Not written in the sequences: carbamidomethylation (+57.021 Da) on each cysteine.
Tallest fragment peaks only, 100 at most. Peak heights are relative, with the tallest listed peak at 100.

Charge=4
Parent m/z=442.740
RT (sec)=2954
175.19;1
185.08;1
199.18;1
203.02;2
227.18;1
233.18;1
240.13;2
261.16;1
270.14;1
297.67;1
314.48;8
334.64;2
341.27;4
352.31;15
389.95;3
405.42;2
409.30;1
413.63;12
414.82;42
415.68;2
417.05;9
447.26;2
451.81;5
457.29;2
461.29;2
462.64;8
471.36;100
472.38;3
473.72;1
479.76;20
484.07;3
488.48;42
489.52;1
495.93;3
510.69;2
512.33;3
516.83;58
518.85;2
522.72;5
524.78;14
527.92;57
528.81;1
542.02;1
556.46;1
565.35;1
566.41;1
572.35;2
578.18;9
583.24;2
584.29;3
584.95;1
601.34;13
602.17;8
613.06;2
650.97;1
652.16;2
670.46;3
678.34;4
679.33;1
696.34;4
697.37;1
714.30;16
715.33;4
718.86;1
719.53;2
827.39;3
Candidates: unassigned
Observed mass: 1766.931 Da

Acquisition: Proteolysis was carried out with trypsin. Fragmentation type: CID. Fragment m/z values are accurate only to about 0.5.